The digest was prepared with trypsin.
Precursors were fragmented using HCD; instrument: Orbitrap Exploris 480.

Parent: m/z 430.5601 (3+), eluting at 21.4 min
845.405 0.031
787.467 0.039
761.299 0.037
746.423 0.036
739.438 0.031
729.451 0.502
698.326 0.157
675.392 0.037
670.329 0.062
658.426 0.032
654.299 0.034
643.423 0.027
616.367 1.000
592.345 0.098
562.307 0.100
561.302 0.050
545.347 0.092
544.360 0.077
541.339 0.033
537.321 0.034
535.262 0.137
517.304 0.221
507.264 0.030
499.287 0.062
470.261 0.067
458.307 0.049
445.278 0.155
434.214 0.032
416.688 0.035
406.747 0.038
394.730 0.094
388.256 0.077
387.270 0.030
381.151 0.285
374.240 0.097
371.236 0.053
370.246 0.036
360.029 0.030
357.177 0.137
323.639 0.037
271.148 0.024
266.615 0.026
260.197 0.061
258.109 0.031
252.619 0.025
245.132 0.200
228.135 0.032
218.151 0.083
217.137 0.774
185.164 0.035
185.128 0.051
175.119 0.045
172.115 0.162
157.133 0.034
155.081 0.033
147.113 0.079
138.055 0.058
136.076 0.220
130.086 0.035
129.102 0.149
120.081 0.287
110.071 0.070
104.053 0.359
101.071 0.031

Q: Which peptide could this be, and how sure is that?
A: NRYTYFAGVAK
Probability correct: 0.99
Alternatives: none found

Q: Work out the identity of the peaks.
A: 120.081: imm(F); 129.102: y1-18; 130.086: y1-17; 136.076: imm(Y); 147.113: y1; 218.151: y2; 228.135: int(AGV); 271.148: b2; 374.240: y4; 434.214: b3; 445.278: y5; 507.264: a4; 535.262: b4; 592.345: y6; 670.329: a5; 698.326: b5

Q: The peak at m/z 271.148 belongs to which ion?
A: Peak at m/z 271.148, assigned b2: the first 2 residues (NR), charge 1+.

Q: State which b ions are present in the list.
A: b2, b3, b4 and b5.

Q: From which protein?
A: Rubrerythrin (Amuc_2072, B2UPB0), residues 25 to 35.

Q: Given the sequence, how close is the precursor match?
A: Expected m/z 430.5594; deviation +1.6 ppm.